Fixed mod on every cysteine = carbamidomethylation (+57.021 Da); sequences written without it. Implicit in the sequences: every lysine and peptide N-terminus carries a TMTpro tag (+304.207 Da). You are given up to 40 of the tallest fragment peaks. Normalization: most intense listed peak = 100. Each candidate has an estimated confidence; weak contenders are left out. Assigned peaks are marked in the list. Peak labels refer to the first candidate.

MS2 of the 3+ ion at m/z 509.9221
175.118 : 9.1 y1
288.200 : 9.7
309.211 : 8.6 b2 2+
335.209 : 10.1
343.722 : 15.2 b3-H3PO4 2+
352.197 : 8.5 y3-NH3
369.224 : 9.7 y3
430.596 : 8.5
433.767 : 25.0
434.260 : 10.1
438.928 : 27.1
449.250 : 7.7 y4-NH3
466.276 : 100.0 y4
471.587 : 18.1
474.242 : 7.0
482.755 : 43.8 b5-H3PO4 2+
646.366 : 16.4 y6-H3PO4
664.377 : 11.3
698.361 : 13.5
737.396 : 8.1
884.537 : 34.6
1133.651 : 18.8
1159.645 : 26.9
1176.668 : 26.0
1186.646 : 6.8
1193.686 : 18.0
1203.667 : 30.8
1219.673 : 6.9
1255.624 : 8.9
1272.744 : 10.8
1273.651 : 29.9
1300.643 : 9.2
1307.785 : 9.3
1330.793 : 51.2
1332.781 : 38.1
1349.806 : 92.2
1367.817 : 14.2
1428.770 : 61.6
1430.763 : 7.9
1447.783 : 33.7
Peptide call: RRS[Phospho]PT[Phospho]PPPR (0.99)
Monoisotopic mass: 1526.7445 Da | Error: +0.0 ppm | Intensity explained: 24% | Order not fixed by the main ion series: R1-R2, S3-T5

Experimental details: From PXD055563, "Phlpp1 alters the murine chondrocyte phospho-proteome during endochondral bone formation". Source organism: Mus musculus. The proteins were cleaved with trypsin. Acquisition instrument: Orbitrap Fusion Lumos.